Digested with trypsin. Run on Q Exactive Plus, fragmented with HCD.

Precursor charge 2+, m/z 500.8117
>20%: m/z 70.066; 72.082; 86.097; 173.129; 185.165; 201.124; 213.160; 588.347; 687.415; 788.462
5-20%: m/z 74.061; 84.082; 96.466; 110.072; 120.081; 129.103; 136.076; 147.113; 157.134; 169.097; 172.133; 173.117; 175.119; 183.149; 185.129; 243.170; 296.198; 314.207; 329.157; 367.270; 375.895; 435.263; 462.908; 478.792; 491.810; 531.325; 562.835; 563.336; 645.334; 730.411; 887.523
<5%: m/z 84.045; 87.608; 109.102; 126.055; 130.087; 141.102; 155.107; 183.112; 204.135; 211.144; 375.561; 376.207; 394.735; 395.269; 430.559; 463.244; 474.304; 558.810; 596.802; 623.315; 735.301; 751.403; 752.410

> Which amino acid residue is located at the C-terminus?
Arginine, i.e. R.

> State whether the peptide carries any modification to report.
No, none.

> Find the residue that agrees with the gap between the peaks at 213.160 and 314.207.
The gap is 101.047, which matches threonine (T), residue mass 101.048.

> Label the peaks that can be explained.
imm. V at 72.082 | imm. T at 74.061 | imm. L/I at 86.097 | int VT-28 at 173.129 | y1 at 175.119 | int VT-18 at 183.112 | a2 at 185.165 | int VT at 201.124 | b2 at 213.160 | b3-18 at 296.198 | b3 at 314.207 | y8^2 at 394.735 | b4-18 at 395.269 | y9-18^2 at 435.263 | y4 at 474.304 | prec-18^2 at 491.810 | y5 at 531.325 | y6 at 588.347 | y7 at 687.415 | y8 at 788.462 | y9 at 887.523

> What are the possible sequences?
LVTVGGSVIR (very high)